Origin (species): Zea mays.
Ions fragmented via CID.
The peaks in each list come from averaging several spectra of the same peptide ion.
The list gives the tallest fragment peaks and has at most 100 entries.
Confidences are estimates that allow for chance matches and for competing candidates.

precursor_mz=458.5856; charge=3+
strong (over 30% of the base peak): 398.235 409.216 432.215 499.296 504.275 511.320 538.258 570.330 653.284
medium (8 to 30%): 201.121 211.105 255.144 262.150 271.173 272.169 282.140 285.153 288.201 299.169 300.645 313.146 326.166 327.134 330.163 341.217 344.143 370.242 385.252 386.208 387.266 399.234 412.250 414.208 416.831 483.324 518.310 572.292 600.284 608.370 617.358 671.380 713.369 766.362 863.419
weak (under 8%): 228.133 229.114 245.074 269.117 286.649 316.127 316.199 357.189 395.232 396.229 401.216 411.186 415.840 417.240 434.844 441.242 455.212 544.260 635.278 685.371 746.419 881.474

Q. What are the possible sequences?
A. IVQGLPIDEFSR (secure)

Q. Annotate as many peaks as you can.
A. y2 262.15, y3 409.22, y4 538.26, y5 653.28, y6 766.36, y7 863.42, y7^2+ 432.22, b3 341.22, b4 398.24, b5 511.32, b6 608.37, y5-H2O 635.28, y10-H2O^2+ 572.29, a4 370.24, a5 483.32, VQG internal 285.15, QGL internal 299.17, PID internal 326.17, PIDE internal 455.21, b4 iso1 399.23

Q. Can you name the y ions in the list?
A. y2, y3, y4, y5, y6 and y7.

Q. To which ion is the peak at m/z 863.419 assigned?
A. m/z 863.419 = y7; the last 7 residues (PIDEFSR), charge 1+.